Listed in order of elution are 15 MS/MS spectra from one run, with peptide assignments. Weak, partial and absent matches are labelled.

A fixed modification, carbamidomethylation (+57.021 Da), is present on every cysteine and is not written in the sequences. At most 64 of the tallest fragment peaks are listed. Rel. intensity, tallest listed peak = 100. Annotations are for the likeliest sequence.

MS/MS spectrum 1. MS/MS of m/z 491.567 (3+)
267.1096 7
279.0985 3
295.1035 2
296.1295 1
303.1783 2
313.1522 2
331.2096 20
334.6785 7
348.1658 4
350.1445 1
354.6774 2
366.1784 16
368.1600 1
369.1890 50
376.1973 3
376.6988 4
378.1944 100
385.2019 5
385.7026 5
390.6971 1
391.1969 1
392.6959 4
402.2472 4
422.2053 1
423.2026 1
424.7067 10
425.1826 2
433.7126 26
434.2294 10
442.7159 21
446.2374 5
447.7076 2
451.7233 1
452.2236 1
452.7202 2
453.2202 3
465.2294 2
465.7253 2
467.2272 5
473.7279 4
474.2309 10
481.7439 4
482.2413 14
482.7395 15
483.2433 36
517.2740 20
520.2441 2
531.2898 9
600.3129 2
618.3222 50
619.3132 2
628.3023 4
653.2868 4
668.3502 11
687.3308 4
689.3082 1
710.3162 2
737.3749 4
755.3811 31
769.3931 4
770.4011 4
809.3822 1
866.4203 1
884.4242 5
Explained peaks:
687.3308 y7
392.6959 y8^2 +P
689.3082 b7
Putative IDs:
#1 TKEDAGSPPAGEGEK (confidence 60%)
Likely also present: VEHTADGVR [z=2] - y3 331.2096, b3 366.1784, y4 446.2374, b4 467.2272, y5 517.2740, y6 618.3222, b6 653.2868, y7 755.3811, b8 809.3822, y8 884.4242

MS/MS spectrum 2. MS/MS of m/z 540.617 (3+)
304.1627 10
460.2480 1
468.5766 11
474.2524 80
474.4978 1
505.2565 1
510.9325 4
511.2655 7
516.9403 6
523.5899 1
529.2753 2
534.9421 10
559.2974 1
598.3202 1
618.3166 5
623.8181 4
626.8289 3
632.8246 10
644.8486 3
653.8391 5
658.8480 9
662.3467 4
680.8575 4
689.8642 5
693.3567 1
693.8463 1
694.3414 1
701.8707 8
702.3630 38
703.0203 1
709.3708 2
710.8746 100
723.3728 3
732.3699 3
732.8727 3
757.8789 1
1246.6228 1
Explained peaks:
304.1627 y2 +ER
598.3202 y10^2
626.8289 y11^2 +G
662.3467 y12^2 +A
710.8746 y13^2 +P
474.2524 y13^3
516.9403 y14^3 +Q
658.8480 b13^2
723.3728 b14^2 +E
618.3166 y11-NH3^2
653.8391 y12-NH3^2
701.8707 y13-H2O^2
702.3630 y13-NH3^2
534.9421 parent-NH3^3
Putative IDs:
#1 AQPAGPRPNAAREER (confidence 90%)
Matched intensity: 80%
Bonds covered: 7 of 14
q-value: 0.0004

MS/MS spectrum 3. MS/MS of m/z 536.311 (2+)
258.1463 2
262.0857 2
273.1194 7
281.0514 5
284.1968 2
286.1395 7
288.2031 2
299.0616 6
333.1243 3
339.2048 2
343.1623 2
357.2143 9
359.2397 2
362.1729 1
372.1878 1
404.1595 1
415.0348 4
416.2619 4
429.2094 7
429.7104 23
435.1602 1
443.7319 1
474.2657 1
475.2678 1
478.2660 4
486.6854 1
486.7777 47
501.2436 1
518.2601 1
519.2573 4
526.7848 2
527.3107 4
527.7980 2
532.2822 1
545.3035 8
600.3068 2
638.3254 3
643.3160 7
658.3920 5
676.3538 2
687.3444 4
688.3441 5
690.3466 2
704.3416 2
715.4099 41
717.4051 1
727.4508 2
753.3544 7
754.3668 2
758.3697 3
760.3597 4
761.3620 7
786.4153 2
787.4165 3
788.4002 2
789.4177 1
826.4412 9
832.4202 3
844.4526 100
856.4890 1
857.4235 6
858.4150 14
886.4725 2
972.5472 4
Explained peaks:
288.2031 y2 +LR
416.2619 y3 +Q
545.3035 y4 +E
658.3920 y5 +L
715.4099 y6 +G
844.4526 y7 +E
972.5472 y8 +K
486.7777 y8^2
357.2143 b3 +VKE
826.4412 y7-H2O
478.2660 y8-NH3^2
339.2048 b3-H2O
527.7980 parent-NH3^2
258.1463 internal KE
Putative IDs:
#1 VKEGLEQLR (confidence 99%)
Matched intensity: 57%
Bonds covered: 7 of 8
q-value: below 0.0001

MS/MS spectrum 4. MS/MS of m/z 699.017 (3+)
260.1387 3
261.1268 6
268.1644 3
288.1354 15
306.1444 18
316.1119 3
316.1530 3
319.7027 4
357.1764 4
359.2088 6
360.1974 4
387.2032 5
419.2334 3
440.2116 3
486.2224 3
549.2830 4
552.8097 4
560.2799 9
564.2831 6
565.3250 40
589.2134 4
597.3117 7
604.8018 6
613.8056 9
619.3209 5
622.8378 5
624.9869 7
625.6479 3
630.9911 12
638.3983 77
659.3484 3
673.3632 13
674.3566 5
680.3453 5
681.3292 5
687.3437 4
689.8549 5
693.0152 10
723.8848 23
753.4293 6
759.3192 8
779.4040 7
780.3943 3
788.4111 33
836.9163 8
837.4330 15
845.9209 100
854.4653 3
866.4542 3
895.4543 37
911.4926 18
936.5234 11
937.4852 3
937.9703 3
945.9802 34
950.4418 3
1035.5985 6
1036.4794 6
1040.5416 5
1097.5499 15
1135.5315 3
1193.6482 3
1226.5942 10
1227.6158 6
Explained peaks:
565.3250 y10^2
622.8378 y11^2 +D
673.3632 y12^2 +T
723.8848 y13^2 +T
788.4111 y14^2 +E
845.9209 y15^2 +D
895.4543 y16^2 +V
945.9802 y17^2 +T
630.9911 y17^3
306.1444 b3 +GFT
779.4040 y14-H2O^2
836.9163 y15-H2O^2
288.1354 b3-H2O
387.2032 b4-H2O
693.0152 parent-H2O^3
357.1764 internal VEQ
Putative IDs:
#1 GFTVDETTDGKGSVEQIRR (confidence 90%)
Matched intensity: 52%
Bonds covered: 8 of 18
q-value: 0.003

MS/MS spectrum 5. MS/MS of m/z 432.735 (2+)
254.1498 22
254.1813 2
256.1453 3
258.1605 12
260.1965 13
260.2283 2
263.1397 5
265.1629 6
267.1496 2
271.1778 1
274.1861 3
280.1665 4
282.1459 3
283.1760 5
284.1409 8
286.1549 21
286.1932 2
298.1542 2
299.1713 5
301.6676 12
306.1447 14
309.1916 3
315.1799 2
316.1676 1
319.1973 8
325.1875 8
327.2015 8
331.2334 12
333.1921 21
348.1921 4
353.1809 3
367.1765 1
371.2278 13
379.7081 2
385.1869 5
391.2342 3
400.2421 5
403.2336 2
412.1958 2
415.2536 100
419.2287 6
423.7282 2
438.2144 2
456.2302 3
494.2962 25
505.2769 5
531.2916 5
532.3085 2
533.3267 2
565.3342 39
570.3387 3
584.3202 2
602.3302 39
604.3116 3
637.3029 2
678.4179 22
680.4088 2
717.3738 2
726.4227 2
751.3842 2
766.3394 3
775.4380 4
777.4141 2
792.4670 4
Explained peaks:
319.1973 y3 +TAK
505.2769 y4 +W
602.3302 y5 +P
301.6676 y5^2
263.1397 b2 +YV
584.3202 y5-H2O
423.7282 parent-H2O^2
Putative IDs:
#1 YVPWTAK (confidence 80%)
Likely also present: ANIAYALK [z=2] - y2 260.1965, b3 299.1713, y3 331.2334, y4 494.2962, y5 565.3342, b6 604.3116, y6 678.4179, y7 792.4670

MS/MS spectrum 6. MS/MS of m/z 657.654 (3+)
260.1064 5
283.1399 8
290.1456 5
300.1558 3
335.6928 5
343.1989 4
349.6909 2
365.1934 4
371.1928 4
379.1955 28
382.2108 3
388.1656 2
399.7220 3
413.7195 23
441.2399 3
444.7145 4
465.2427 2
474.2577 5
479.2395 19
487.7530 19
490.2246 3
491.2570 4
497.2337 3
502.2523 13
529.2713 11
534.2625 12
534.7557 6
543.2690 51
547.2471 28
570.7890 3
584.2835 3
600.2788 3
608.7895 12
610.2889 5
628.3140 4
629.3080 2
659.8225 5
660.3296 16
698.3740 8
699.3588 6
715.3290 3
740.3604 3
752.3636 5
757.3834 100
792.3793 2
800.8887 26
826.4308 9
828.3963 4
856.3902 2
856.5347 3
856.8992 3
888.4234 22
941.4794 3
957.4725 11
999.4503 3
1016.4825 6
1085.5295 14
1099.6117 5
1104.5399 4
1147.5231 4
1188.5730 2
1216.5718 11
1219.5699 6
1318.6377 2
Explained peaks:
491.2570 y5
628.3140 y6 +H
699.3588 y7 +A
828.3963 y8 +E
941.4794 y9 +L
1104.5399 y10 +Y
1219.5699 y11 +D
610.2889 y11^2
1318.6377 y12 +V
659.8225 y12^2
752.3636 y14^2 +GQ
800.8887 y15^2 +P
371.1928 b4
792.3793 y15-NH3^2
856.8992 y16-NH3^2
343.1989 a4
Putative IDs:
#1 AGIEPGQVDYLEAHGTGTR (confidence 90%)
Matched intensity: 14%
Bonds covered: 10 of 18
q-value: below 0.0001
Likely also present: LNHHPVQMQMPIGAEDR [z=3] - y2 290.1456, b3 365.1934, y4 490.2246, b4 502.2523, y5 547.2471, y6 660.3296, b6 698.3740, y7 757.3834, b7 826.4308, y8 888.4234, b8 957.4725, y9 1016.4825, b9 1085.5295, y10 1147.5231, b10 1216.5718

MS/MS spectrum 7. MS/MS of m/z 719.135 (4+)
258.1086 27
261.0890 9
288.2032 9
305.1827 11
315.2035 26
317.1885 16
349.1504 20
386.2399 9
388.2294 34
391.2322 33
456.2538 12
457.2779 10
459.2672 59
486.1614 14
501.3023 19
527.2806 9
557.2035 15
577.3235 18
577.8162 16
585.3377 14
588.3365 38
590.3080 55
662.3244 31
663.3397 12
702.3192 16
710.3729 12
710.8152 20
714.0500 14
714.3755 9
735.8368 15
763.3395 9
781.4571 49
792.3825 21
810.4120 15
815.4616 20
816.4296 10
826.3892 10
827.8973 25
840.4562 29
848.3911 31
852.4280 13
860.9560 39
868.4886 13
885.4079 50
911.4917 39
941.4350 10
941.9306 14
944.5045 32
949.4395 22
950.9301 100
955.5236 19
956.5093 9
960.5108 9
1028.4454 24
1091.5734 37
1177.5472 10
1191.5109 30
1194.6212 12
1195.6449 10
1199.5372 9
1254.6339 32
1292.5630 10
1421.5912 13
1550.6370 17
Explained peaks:
315.2035 y3 +PAK
386.2399 y4 +A
457.2779 y5 +A
585.3377 y6 +Q
781.4571 y8 +PV
391.2322 y8^2
868.4886 y9 +S
955.5236 y10 +S
840.4562 b8
911.4917 b9 +A
456.2538 b9^2
1194.6212 b11 +PW
860.9560 b16^2
816.4296 b15-H2O^2
Putative IDs:
#1 VARPSTLDAPWKPETAPTSSPVQAAPAK (confidence 90%)
Matched intensity: 23%
Bonds covered: 11 of 27
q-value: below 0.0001

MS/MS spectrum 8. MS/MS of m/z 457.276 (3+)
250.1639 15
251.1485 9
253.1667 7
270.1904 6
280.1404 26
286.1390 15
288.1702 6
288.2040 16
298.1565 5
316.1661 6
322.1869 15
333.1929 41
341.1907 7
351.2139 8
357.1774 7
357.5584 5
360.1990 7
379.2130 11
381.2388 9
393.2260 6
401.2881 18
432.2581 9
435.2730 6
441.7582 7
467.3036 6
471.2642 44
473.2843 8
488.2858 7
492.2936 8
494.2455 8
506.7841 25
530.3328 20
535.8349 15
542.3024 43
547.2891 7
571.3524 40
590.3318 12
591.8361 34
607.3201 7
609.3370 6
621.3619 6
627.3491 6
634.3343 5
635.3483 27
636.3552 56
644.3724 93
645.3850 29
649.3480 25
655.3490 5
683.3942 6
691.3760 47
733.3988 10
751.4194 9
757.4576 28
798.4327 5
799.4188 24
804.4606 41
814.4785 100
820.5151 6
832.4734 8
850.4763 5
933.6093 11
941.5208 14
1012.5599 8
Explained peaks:
820.5151 y7
933.6093 y8 +L
467.3036 y8^2
535.8349 y9^2 +H
357.5584 y9^3
571.3524 y10^2 +A
381.2388 y10^3
Putative IDs:
#1 DIAHLLRPGHLK (confidence 90%)
Matched intensity: 8%
Bonds covered: 4 of 11
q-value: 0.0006
Likely also present: ADVAAHITGTVWK [z=3] - b3 286.1390, y2 333.1929, b4 357.1774, y3 432.2581, y5 590.3318, y6 691.3760, y7 804.4606, y8 941.5208, y9 1012.5599

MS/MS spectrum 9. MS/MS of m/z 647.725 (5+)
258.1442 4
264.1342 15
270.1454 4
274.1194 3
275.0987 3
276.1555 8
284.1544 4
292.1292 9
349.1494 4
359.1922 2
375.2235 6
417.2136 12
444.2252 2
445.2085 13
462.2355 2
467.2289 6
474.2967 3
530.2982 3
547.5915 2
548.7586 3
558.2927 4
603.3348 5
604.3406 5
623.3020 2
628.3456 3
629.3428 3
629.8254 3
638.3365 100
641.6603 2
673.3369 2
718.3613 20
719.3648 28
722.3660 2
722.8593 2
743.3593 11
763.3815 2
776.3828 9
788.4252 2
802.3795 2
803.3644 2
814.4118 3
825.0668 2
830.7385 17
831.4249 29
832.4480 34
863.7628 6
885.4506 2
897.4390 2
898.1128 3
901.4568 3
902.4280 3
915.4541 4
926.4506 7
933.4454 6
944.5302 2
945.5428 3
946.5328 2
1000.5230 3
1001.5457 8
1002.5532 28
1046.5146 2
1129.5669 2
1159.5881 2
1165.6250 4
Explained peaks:
628.3456 y5
814.4118 y7 +AD
915.4541 y8 +T
1046.5146 y9 +M
1159.5881 y10 +L
722.3660 y12^2 +HF
743.3593 y21^3
776.3828 y22^3 +V
830.7385 y23^3 +Y
863.7628 y24^3 +V
897.4390 y25^3 +T
926.4506 y26^3 +S
359.1922 b4
831.4249 b25^3
Putative IDs:
#1 STLGVSTVYVGGRPSGSADHFLMTADKNPNR (confidence 90%)
Matched intensity: 20%
Bonds covered: 14 of 30
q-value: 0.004
Likely also present: QYGLIDEVVEK [z=2] - y2 276.1555, b2 292.1292, b3 349.1494, y3 375.2235, b4 462.2355, y5 603.3348, y6 718.3613, y8 944.5302, y9 1001.5457

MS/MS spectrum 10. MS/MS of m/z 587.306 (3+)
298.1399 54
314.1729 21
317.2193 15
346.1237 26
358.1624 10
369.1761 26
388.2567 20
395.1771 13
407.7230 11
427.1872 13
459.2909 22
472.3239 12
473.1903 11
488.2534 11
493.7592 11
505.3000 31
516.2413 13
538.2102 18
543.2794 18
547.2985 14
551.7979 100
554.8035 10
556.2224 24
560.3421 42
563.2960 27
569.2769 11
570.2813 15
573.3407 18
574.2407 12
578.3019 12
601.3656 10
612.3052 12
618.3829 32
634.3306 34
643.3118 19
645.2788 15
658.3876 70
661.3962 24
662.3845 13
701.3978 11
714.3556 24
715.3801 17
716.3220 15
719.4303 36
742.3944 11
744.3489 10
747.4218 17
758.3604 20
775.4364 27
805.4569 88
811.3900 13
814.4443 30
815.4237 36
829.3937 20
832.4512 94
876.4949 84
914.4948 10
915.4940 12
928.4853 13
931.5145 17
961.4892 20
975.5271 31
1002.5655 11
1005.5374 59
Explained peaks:
317.2193 y3 +IGK
388.2567 y4 +A
459.2909 y5 +A
560.3421 y6 +T
661.3962 y7 +T
775.4364 y8 +N
832.4512 y9 +G
931.5145 y10 +V
1002.5655 y11 +A
758.3604 b7
829.3937 b8 +A
814.4443 y9-H2O
815.4237 y9-NH3
407.7230 y9-H2O^2
914.4948 y10-NH3
811.3900 b8-H2O
346.1237 internal TDE
358.1624 internal DEL
473.1903 internal DELD
Putative IDs:
#1 AITDELDAVGNTTAAIGK (confidence 99%)
Matched intensity: 29%
Bonds covered: 9 of 17
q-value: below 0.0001

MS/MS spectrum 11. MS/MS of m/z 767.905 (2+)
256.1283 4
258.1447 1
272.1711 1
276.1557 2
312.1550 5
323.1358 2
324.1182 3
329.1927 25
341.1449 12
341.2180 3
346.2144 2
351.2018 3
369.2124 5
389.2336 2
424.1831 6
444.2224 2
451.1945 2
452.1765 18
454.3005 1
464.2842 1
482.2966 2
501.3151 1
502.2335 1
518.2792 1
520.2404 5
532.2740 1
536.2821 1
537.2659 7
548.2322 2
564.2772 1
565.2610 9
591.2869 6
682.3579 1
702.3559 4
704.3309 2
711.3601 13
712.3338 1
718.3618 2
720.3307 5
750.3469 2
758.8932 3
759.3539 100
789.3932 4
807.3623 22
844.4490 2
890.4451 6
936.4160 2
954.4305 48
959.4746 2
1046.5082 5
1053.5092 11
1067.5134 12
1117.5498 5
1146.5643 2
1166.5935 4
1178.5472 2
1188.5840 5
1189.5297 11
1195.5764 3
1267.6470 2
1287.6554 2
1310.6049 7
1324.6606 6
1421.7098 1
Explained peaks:
276.1557 y2 +EK
518.2792 y4 +EI
718.3618 y6 +AE
789.3932 y7 +A
890.4451 y8 +T
1053.5092 y9 +Y
1166.5935 y10 +I
1267.6470 y11 +T
1324.6606 y12 +G
1421.7098 y13 +P
711.3601 y13^2
369.2124 b4
482.2966 b5 +I
1146.5643 b11
258.1447 y2-H2O
702.3559 y13-H2O^2
351.2018 b4-H2O
464.2842 b5-H2O
341.2180 a4
454.3005 a5
758.8932 parent-H2O^2
Putative IDs:
#1 LPGTIYTAAEEIEK (confidence 99%)
Matched intensity: 18%
Bonds covered: 11 of 13
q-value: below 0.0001
Likely also present: QPDQIFSEFDGPR [z=2] - y2 272.1711, y3 329.1927, b3 341.1449, y4 444.2224, y5 591.2869, y6 720.3307, y7 807.3623, y8 954.4305, y9 1067.5134, y10 1195.5764, y11 1310.6049

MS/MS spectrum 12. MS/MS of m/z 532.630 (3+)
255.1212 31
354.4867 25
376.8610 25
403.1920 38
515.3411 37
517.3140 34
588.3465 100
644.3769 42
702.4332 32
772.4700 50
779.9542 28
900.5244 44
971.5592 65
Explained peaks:
517.3140 y4
588.3465 y5 +A
772.4700 y7 +AL
900.5244 y8 +Q
971.5592 y9 +A
Putative IDs:
#1 DDLPALAQALAQTLR (confidence 90%)
Matched intensity: 53%
Bonds covered: 5 of 14
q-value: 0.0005

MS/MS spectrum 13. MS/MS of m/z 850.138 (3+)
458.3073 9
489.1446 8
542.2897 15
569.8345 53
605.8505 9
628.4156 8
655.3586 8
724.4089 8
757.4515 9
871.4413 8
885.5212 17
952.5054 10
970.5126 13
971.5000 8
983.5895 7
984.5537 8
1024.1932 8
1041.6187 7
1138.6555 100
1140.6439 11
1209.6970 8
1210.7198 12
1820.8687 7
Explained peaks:
458.3073 y4
628.4156 y6 +AV
757.4515 y7 +E
885.5212 y8 +Q
1041.6187 y10 +GV
1138.6555 y11 +P
569.8345 y11^2
1209.6970 y12 +A
542.2897 b5
655.3586 b6 +I
871.4413 b8 +ES
970.5126 b9 +V
724.4089 y14-H2O^2
952.5054 b9-H2O
Putative IDs:
#1 IELGEIESVLQQAPGVQEAVVLAR (confidence 90%)
Matched intensity: 78%
Bonds covered: 11 of 23
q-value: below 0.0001

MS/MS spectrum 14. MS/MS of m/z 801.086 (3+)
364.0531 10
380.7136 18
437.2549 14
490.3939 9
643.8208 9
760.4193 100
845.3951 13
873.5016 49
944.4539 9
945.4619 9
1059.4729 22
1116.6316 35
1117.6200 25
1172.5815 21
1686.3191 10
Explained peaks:
760.4193 y7
380.7136 y7^2
873.5016 y8 +L
437.2549 y8^2
1116.6316 y11 +GSV
944.4539 b8
1059.4729 b9 +D
945.4619 b8 13C
Putative IDs:
#1 DVSTQQWVDLLGSVLPTQSVTK (confidence 90%)
Matched intensity: 72%
Bonds covered: 5 of 21
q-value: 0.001

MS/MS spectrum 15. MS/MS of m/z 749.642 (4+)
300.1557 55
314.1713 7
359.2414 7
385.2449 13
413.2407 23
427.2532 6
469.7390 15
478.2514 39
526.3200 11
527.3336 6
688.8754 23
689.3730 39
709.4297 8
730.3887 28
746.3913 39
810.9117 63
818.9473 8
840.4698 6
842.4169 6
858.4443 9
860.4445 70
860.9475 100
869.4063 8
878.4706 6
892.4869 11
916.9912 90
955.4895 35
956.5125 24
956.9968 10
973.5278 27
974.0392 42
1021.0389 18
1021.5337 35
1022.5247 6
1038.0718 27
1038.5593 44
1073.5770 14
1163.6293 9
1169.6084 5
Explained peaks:
359.2414 y3 +AIR
730.3887 y6 +NQE
858.4443 y7 +Q
955.4895 y8 +P
478.2514 y8^2
709.4297 b7
840.4698 b8 +M
818.9473 b15^2
892.4869 b16^2 +F
956.5125 b17^2 +Q
1021.0389 b18^2 +E
469.7390 y8-NH3^2
1022.5247 b10-NH3
314.1713 internal EAI
1021.5337 b18^2 13C
Putative IDs:
#1 VKDVGPIMAQVIHTFFQEPQNQEAIR (confidence 90%)
Matched intensity: 26%
Bonds covered: 9 of 25
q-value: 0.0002

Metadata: Taxon: Myxococcus xanthus. The study asks how the diguanylate cyclase DmxA is recruited to the cell division site in Myxococcus xanthus and how its cytokinesis-timed c-di-GMP burst yields phenotypically similar daughter cells. Proximity labelling with miniTurbo-tagged baits (DmxA, FtsK) versus an sfGFP-miniTurbo control was used in cephalexin-treated cells to find divisome partners. The sample: material: cells; treatment: biotin 100 µM and cephalexin 35 µg/ml; time: 4 h; medium: 1% CTT liquid medium; extract: streptavidin enrichment of biotinylated proteins, on-bead tryptic digest. Proteolysis: trypsin. Acquisition: HCD on Orbitrap Exploris 480.